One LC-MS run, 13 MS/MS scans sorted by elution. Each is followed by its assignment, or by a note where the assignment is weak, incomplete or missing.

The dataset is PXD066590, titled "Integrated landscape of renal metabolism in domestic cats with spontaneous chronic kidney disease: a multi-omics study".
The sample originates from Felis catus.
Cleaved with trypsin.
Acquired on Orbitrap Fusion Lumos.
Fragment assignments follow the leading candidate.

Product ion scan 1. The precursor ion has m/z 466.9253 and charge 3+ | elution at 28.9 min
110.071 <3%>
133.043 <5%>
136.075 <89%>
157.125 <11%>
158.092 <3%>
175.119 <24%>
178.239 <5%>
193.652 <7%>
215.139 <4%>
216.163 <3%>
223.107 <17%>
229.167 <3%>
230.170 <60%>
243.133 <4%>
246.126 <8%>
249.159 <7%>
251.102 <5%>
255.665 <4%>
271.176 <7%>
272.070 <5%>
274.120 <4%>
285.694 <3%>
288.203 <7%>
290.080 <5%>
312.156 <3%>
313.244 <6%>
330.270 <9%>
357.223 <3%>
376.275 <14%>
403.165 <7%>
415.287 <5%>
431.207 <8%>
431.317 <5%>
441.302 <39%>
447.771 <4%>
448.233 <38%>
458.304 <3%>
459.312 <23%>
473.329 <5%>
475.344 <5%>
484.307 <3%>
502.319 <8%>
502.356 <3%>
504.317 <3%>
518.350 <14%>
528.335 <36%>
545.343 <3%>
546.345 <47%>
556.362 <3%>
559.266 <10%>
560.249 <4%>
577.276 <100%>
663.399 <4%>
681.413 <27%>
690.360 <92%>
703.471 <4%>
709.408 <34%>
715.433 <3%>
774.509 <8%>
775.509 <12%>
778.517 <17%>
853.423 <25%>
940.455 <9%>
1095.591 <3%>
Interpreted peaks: 133.043 Imm-C(cam) | 136.075 Imm-Y | 158.092 y1-NH3 | 175.119 y1 | 215.139 internal-LE-CO | 223.107 internal-SY-CO | 230.170 cleaved tag | 243.133 internal-LE | 246.126 internal-C(+57.02)I-CO | 251.102 internal-SY | 271.176 y2-NH3 | 272.070 internal-EC(+57.02)-H2O | 274.120 internal-C(+57.02)I | 288.203 y2 | 290.080 internal-EC(+57.02) | 330.270 a1 | 403.165 internal-LEC(+57.02) | 431.207 y3-NH3 | 431.317 a2 | 441.302 b2-H2O | 448.233 y3 | 459.312 b2 | 518.350 a3 | 528.335 b3-H2O | 546.345 b3 | 559.266 y4-H2O | 560.249 y4-NH3 | 577.276 y4 | 681.413 a4 | 690.360 y5 | 709.408 b4 | 853.423 y6 | 940.455 y7
Candidate: K(+229.16)TSYLEC(+57.02)IR
Estimated probability: 98%
PTMs: a TMT 6/10/11-plex tag on K1 and carbamidomethylation on C7
Chemical formula: C58[13C]4H104N15[15N]O18S
Calculated mass: 1397.7540 Da
Bond coverage: 7 of 8
From protein: Serotransferrin (TF, A0ABI7XZV6)
Species: Felis catus
Residues whose order the peaks leave open: K1-T2

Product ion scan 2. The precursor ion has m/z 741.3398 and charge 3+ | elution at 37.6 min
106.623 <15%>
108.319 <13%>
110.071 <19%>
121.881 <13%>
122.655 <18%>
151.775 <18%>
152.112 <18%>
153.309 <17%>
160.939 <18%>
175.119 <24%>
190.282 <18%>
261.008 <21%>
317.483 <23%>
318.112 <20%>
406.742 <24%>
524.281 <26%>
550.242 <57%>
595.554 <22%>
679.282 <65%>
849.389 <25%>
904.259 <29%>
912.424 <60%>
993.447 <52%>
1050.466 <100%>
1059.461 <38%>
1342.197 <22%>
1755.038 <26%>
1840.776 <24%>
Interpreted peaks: 110.071 Imm-H | 175.119 y1 | 318.112 internal-AMD | 524.281 b5 | 550.242 y4 | 679.282 y5 | 849.389 y7 | 912.424 b9 | 993.447 y9 | 1050.466 y10 | 1059.461 b10
Candidate: TAIHTAAMDM(+15.99)LGGSGIESQC(+57.02)R
Estimated probability: 80%
Lower-ranked matches: TAIHTAAM(+15.99)DMLGGSGIESQC(+57.02)R, probability 10%
The peaks do not settle the modification site.
From protein: Hydroxysteroid dehydrogenase-like protein 2 (HSDL2, A0ABI7WWQ2)
Species: Felis catus

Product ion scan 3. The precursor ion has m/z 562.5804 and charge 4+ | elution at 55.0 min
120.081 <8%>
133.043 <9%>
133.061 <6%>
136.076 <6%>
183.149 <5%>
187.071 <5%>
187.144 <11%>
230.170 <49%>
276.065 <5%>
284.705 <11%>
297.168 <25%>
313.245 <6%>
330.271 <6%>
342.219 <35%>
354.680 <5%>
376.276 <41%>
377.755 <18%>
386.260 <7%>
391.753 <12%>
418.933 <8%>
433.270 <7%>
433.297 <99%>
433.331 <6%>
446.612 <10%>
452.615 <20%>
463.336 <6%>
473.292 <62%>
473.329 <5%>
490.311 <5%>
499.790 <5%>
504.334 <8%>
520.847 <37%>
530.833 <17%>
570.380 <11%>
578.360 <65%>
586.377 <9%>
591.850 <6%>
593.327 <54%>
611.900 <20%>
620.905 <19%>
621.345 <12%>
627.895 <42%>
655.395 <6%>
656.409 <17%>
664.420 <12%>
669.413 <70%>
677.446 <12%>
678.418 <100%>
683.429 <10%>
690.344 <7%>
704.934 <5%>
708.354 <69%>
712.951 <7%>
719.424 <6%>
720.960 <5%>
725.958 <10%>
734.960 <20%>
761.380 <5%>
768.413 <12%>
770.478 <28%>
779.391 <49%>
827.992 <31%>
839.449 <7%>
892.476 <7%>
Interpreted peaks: 133.043 Imm-C(cam) | 187.071 internal-AD | 230.170 cleaved tag | 276.065 internal-DC(+57.02) | 297.168 y3 2+ | 342.219 b4 2+ | 354.680 y4 2+ | 376.276 y1 | 418.933 b7 3+ | 433.297 y2 | 452.615 b8 3+ | 473.292 b2 | 490.311 b9 3+ | 520.847 b5 2+ | 578.360 b6 2+ | 586.377 internal-LK(+229.16)D | 593.327 y3 | 627.895 b7 2+ | 669.413 b8-H2O 2+ | 678.418 b8 2+ | 683.429 b4 | 690.344 y4-H2O | 708.354 y4 | 725.958 b9-H2O 2+ | 734.960 b9 2+ | 761.380 y5-H2O | 770.478 b10 2+ | 779.391 y5 | 827.992 b11 2+ | 892.476 y6
Candidate: DK(+229.16)PLK(+229.16)DVTIADC(+57.02)GK(+229.16)
Estimated probability: 95%
PTMs: a TMT 6/10/11-plex tag on K2, a TMT 6/10/11-plex tag on K5, carbamidomethylation on C12 and a TMT 6/10/11-plex tag on K14
Chemical formula: C90[13C]12H174N21[15N]3O29S
Calculated mass: 2246.2913 Da
Bond coverage: 11 of 13
From protein: Peptidyl-prolyl cis-trans isomerase (PPIB, G3XEW6)
Species: Felis catus
Residues whose order the peaks leave open: D1-K2, P3-L4

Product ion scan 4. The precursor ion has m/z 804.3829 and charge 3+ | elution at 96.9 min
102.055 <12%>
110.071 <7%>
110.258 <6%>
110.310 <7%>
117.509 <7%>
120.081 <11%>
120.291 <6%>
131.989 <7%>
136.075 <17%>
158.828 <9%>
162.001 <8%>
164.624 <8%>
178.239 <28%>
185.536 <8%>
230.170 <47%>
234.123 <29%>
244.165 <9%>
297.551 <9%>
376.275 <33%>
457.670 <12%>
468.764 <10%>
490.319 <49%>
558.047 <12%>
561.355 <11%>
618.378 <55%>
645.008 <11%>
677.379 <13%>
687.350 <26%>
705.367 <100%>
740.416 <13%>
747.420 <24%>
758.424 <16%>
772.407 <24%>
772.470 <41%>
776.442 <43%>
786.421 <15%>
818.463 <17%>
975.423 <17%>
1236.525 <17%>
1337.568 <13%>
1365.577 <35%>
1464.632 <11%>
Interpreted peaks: 102.055 Imm-E | 120.081 Imm-F | 136.075 Imm-Y | 230.170 cleaved tag | 234.123 a2 | 376.275 y1 | 490.319 y2 | 561.355 y3 | 618.378 y4 | 747.420 y5 | 818.463 y6 | 1236.525 b9 | 1365.577 b10 | 1464.632 b11
Candidate: NFFTRYDYEEVEAEGANK(+229.16)
Estimated probability: 99%
PTMs: a TMT 6/10/11-plex tag on K18
Chemical formula: C105[13C]4H156N25[15N]O36
Calculated mass: 2410.1280 Da
Bond coverage: 9 of 17
From protein: Phosphoglucomutase 1 (PGM1, A0ABI7YEA0)
Species: Felis catus
Residues whose order the peaks leave open: N1-E9

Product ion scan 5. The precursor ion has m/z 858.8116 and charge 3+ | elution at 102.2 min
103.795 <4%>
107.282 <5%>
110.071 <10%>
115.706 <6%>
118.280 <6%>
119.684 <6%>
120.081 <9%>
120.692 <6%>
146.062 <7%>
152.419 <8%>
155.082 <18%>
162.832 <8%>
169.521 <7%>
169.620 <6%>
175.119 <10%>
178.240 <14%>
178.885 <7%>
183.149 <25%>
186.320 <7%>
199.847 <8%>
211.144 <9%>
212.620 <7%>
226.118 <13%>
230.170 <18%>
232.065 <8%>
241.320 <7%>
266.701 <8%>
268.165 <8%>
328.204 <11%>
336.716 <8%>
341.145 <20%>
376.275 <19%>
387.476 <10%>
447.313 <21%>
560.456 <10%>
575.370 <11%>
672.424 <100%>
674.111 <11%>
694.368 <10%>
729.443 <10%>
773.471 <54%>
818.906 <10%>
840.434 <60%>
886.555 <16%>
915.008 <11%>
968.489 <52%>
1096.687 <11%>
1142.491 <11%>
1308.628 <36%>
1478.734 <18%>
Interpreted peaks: 155.082 internal-PG | 183.149 internal-PL-CO | 211.144 internal-PL | 226.118 internal-QP | 230.170 cleaved tag | 268.165 internal-LGP | 328.204 y4-NH3 2+ | 336.716 y4 2+ | 341.145 internal-DQP | 376.275 y1 | 447.313 y2 | 575.370 y3 | 672.424 y4 | 773.471 y5 | 840.434 b8 | 886.555 y6 | 968.489 b9 | 1096.687 y8 | 1308.628 b13 | 1478.734 b15
Candidate: NLRVNAGDQPGADLGPLITPQAK(+229.16)
Estimated probability: 90%
PTMs: a TMT 6/10/11-plex tag on K23
Chemical formula: C109[13C]4H189N32[15N]O35
Calculated mass: 2573.4128 Da
Bond coverage: 10 of 22
From protein: methylmalonate-semialdehyde dehydrogenase (CoA acylating) (ALDH6A1, A0ABI8AAA9)
Species: Felis catus
Residues whose order the peaks leave open: N1-D8, P10-D13, L14-G15, P16-L17

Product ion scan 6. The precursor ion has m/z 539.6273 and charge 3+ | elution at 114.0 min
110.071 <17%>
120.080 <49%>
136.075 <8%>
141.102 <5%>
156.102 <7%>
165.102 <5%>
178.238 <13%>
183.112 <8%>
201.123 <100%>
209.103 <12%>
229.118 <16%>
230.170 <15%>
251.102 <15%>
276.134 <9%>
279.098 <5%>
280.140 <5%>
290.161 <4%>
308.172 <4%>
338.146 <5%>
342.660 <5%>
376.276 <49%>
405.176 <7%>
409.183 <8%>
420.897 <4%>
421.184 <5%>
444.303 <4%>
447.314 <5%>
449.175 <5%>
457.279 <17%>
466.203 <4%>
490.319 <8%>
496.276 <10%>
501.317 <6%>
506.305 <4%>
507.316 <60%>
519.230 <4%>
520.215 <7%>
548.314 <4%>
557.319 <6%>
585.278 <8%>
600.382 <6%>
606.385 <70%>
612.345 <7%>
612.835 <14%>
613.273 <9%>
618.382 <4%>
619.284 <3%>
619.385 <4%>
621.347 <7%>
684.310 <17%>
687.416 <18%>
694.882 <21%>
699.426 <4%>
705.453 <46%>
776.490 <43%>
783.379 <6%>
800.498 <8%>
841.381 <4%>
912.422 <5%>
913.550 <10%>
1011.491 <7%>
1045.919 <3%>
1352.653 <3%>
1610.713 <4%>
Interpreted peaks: 110.071 Imm-H | 120.080 Imm-F | 201.123 a2 | 209.103 internal-AH | 229.118 b2 | 230.170 cleaved tag | 276.134 internal-FQ | 280.140 internal-AHA | 308.172 internal-HAV | 338.146 internal-EAH | 376.276 y1 | 405.176 internal-FQE | 409.183 internal-EAHA | 457.279 y6 2+ | 466.203 internal-QEAH | 507.316 y2 | 548.314 y8-H2O 2+ | 557.319 y8 2+ | 606.385 y3 | 612.345 y9-H2O 2+ | 612.835 y9-NH3 2+ | 621.347 y9 2+ | 694.882 y10 2+ | 705.453 y4 | 776.490 y5 | 841.381 b7 | 912.422 b8 | 913.550 y6 | 1011.491 b9
Candidate: DLFQEAHAVVMK(+229.16)
Estimated probability: 99%
PTMs: a TMT 6/10/11-plex tag on K12
Chemical formula: C70[13C]4H118N17[15N]O20S
Calculated mass: 1615.8595 Da
Bond coverage: 9 of 11
Residues whose order the peaks leave open: D1-L2, E5-A6

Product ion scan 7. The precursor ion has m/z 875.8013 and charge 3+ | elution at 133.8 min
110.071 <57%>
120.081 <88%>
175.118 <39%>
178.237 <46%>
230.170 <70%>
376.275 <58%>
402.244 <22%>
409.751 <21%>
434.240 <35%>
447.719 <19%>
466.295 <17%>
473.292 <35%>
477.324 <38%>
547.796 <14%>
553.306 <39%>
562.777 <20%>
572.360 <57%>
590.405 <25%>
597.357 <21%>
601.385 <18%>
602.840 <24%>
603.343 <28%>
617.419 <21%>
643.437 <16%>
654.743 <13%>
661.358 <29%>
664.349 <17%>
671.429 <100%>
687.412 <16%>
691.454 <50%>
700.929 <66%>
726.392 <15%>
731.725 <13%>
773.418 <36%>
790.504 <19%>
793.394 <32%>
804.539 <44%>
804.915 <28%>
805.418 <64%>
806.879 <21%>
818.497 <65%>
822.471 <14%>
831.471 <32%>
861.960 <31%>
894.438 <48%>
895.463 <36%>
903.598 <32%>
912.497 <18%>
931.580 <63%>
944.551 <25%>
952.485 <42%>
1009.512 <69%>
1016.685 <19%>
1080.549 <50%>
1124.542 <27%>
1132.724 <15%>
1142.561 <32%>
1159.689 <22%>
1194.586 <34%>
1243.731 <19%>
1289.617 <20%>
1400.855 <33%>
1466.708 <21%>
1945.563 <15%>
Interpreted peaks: 120.081 Imm-F | 175.118 y1 | 230.170 cleaved tag | 409.751 b5 2+ | 434.240 y3-NH3 | 466.295 b6 2+ | 473.292 b2 | 572.360 b3 | 643.437 a4 | 671.429 b4 | 726.392 y5 | 773.418 b12 2+ | 790.504 a5 | 818.497 b5 | 931.580 b6 | 952.485 y7 | 1009.512 y8 | 1080.549 y9 | 1159.689 b8 | 1194.586 y10 | 1466.708 y13
Candidate: K(+229.16)DVVFLIDGSQNAGPEFQYIR
Estimated probability: 99%
PTMs: a TMT 6/10/11-plex tag on K1
Chemical formula: C117[13C]4H186N29[15N]O35
Calculated mass: 2624.3801 Da
Bond coverage: 12 of 20
From protein: Collagen type VI alpha 3 chain (COL6A3, A0ABI7X184)
Species: Felis catus
Residues whose order the peaks leave open: K1-D2, I7-D8, G9-Q11, P15-E16, F17-I20

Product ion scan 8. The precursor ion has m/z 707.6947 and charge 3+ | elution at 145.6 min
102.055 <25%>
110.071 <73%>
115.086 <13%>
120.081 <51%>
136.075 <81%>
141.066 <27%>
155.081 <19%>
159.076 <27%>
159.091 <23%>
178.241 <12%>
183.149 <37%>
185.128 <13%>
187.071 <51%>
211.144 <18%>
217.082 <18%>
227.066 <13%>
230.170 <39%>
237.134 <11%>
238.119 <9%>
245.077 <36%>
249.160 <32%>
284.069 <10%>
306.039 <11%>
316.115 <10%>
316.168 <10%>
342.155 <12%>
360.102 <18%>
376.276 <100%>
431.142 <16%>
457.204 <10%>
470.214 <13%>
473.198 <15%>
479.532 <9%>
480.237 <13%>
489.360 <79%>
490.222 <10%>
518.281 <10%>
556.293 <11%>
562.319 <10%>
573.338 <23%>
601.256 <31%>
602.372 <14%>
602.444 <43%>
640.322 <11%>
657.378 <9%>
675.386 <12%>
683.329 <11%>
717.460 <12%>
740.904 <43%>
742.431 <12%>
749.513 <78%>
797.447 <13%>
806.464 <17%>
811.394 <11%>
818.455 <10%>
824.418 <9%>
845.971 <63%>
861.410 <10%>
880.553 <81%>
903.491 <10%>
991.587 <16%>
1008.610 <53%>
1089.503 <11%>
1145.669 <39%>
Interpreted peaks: 102.055 Imm-E | 110.071 Imm-H | 120.081 Imm-F | 159.076 a2 | 183.149 internal-PI-CO | 187.071 b2 | 211.144 internal-PI | 217.082 internal-DE-CO | 227.066 internal-DE-H2O | 230.170 cleaved tag | 245.077 internal-DE | 316.115 b3 | 342.155 internal-GFH | 360.102 internal-DED | 376.276 y1 | 431.142 b4 | 470.214 internal-GFHQ | 473.198 internal-MGFH | 489.360 y2 | 573.338 y7 2+ | 602.444 y3 | 675.386 y9 2+ | 683.329 internal-PIMGFH | 740.904 y10 2+ | 749.513 y4 | 797.447 y11 2+ | 845.971 y12 2+ | 880.553 y5 | 903.491 y13 2+ | 991.587 y6-NH3 | 1008.610 y6 | 1145.669 y7
Candidate: ADEDPIMGFHQMFLLK(+229.16)
Estimated probability: 99%
PTMs: a TMT 6/10/11-plex tag on K16
Chemical formula: C94[13C]4H150N21[15N]O26S2
Calculated mass: 2120.0638 Da
Bond coverage: 13 of 15
From protein: NTF2-related export protein (NUTF2, A0ABI7W8F0)
Species: Felis catus
Residues whose order the peaks leave open: A1-D2, G8-F9

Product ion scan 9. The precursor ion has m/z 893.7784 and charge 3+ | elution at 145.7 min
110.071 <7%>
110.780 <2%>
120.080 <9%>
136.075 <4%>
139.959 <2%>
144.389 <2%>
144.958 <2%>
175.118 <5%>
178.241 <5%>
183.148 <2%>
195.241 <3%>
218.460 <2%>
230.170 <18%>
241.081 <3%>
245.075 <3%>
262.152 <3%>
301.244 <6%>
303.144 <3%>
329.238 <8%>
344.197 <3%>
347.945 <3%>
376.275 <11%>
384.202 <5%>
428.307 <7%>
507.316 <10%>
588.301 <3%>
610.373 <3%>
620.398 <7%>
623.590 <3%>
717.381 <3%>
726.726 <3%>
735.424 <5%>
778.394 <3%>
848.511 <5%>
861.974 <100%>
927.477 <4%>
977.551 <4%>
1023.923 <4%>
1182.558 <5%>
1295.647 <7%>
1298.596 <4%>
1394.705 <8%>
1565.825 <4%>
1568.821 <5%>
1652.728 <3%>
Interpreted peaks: 110.071 Imm-H | 120.080 Imm-F | 230.170 cleaved tag | 376.275 y1 | 384.202 b3 | 507.316 y2 | 610.373 b5 | 620.398 y3 | 735.424 y4 | 848.511 y5 | 977.551 y6 | 1298.596 b11
Candidate: FVHLLDQSDQDFQEELDLMK(+229.16)
Estimated probability: 90%
PTMs: a TMT 6/10/11-plex tag on K20
Chemical formula: C116[13C]4H184N27[15N]O39S
Calculated mass: 2678.3101 Da
Bond coverage: 9 of 19
From protein: IQ motif containing GTPase activating protein 1 (IQGAP1, A0ABI7Y4J9)
Species: Felis catus
Residues whose order the peaks leave open: F1-H3, D6-D11, F12-E14

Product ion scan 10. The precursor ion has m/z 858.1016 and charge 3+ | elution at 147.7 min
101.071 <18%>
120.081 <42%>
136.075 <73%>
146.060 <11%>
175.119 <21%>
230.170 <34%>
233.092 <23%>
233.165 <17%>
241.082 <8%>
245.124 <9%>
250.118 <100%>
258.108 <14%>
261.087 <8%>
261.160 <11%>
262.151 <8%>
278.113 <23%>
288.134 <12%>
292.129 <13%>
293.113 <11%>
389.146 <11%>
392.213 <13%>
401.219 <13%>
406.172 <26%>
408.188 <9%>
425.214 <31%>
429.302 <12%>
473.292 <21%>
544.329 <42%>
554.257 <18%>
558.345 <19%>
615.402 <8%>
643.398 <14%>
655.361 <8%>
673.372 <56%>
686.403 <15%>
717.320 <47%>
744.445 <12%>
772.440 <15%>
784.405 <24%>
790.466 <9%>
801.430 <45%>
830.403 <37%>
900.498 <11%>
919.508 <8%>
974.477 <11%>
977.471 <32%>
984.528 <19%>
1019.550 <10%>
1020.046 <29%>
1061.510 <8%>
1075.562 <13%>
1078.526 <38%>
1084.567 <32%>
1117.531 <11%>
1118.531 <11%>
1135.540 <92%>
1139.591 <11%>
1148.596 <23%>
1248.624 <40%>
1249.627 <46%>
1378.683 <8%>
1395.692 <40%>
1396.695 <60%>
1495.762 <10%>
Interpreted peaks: 101.071 Imm-Q | 120.081 Imm-F | 136.075 Imm-Y | 175.119 y1 | 230.170 cleaved tag | 233.165 internal-FL-CO | 245.124 y2-NH3 | 250.118 a2 | 258.108 internal-QE | 261.087 b2-NH3 | 261.160 internal-FL | 262.151 y2 | 278.113 b2 | 292.129 internal-YQ | 293.113 internal-YE | 389.146 b3-NH3 | 406.172 b3 | 408.188 y3-NH3 | 425.214 y3 | 429.302 internal-AK(+229.16) | 473.292 internal-K(+229.16)D | 544.329 internal-AK(+229.16)D | 554.257 y4 | 558.345 internal-EAK(+229.16) | 643.398 internal-AK(+229.16)DV | 673.372 internal-EAK(+229.16)D | 686.403 internal-QEAK(+229.16) | 717.320 y5 | 830.403 y6 | 977.471 y7 | 1019.550 y15 2+ | 1061.510 b7-NH3 | 1075.562 y16-NH3 2+ | 1078.526 b7 | 1117.531 y9-H2O | 1118.531 y9-H2O M+1 | 1135.540 y9 | 1139.591 y17-NH3 2+ | 1248.624 y10 | 1249.627 y10 M+1 | 1395.692 y11 | 1396.695 y11 M+1
Candidate: NYQEAK(+229.16)DVFLGTFLYEYSR
Estimated probability: 99%
PTMs: a TMT 6/10/11-plex tag on K6
Chemical formula: C117[13C]4H175N26[15N]O35
Calculated mass: 2571.2848 Da
Bond coverage: 14 of 18
From protein: Albumin (ALB, P49064)
Species: Felis catus
Residues whose order the peaks leave open: N1-Y2, A5-D7, G11-T12

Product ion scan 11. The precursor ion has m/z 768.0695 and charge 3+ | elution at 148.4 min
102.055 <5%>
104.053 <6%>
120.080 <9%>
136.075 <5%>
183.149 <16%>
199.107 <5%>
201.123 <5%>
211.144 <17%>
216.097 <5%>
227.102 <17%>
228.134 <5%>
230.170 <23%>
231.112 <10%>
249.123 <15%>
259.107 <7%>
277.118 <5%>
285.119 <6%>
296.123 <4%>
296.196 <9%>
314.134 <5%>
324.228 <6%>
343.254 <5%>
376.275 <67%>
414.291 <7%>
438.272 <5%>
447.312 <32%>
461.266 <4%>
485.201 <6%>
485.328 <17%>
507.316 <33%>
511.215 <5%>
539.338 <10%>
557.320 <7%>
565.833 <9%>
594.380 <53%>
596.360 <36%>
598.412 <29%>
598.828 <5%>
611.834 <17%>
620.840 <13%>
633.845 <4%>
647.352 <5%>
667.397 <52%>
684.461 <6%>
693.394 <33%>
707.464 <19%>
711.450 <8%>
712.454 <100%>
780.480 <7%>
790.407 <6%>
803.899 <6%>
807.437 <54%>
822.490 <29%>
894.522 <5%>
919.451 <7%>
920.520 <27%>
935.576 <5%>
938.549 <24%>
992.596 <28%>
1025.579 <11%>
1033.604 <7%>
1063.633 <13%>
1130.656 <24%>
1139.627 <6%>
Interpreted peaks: 104.053 Imm-M | 136.075 Imm-Y | 201.123 b2 | 230.170 cleaved tag | 296.196 b3-H2O | 376.275 y1 | 539.338 y2 | 596.360 y3 | 667.397 y4 | 780.480 y5 | 894.522 y6 | 919.451 b9
Candidate: VTIAQGYDALSSMANIAGYK(+229.16)
Estimated probability: 90%
PTMs: a TMT 6/10/11-plex tag on K20
Chemical formula: C99[13C]4H165N24[15N]O32S
Calculated mass: 2301.1878 Da
Bond coverage: 8 of 19
From protein: proton-translocating NAD(P)(+) transhydrogenase (NNT, A0ABI7ZK95)
Species: Felis catus
Residues whose order the peaks leave open: V1-T2, I3-A9, L10-A14

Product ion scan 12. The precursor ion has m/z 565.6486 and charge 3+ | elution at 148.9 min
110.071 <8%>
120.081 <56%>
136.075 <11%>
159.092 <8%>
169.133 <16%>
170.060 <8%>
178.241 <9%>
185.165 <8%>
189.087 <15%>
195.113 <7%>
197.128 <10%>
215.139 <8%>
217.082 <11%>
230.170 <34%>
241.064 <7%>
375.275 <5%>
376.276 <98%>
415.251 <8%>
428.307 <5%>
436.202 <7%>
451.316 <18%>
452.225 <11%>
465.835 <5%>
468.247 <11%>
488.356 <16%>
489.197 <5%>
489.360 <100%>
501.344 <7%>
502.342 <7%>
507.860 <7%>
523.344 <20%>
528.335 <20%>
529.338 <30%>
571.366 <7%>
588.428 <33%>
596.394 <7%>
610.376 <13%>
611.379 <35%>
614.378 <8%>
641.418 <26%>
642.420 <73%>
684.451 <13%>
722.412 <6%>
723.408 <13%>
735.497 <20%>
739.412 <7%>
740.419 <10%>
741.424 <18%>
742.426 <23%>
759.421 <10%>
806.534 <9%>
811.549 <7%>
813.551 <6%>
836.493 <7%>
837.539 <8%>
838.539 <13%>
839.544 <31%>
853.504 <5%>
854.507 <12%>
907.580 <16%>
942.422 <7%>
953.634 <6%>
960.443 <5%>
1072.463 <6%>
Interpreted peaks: 120.081 Imm-F | 159.092 Imm-W | 189.087 a2 | 217.082 b2 | 230.170 cleaved tag | 376.276 y1 | 489.197 b5 | 489.360 y2 | 588.428 y3 | 735.497 y4 | 806.534 y5 | 907.580 y6 | 960.443 b9
Candidate: SEGNTWLTAFVLK(+229.16)
Estimated probability: 99%
PTMs: a TMT 6/10/11-plex tag on K13
Chemical formula: C76[13C]4H124N17[15N]O22
Calculated mass: 1693.9242 Da
Bond coverage: 8 of 12
Residues whose order the peaks leave open: S1-E2, G3-T5, W6-L7

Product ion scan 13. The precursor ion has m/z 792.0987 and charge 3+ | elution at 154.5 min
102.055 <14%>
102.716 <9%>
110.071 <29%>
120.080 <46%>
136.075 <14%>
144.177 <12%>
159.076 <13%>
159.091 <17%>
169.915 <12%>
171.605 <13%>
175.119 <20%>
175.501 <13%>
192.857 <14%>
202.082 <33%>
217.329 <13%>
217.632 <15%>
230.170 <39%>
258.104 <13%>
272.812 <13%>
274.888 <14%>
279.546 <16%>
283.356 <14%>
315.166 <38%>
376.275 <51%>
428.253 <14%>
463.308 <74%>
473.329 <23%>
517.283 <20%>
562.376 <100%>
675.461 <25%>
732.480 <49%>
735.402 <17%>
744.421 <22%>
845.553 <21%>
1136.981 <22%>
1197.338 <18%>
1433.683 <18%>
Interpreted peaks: 102.055 Imm-E | 159.091 Imm-W | 202.082 b2 | 230.170 cleaved tag | 315.166 b3 | 376.275 y1 | 428.253 b4 | 463.308 y2 | 562.376 y3 | 675.461 y4 | 732.480 y5
Candidate: SNLIQQWLSEQSDLGIVSK(+229.16)
Estimated probability: 99%
PTMs: a TMT 6/10/11-plex tag on K19
Chemical formula: C102[13C]4H173N26[15N]O34
Calculated mass: 2373.2743 Da
Bond coverage: 8 of 18
From protein: CD109 molecule (CD109, A0ABI7YNB8)
Species: Felis catus
Residues whose order the peaks leave open: S1-N2, Q5-L14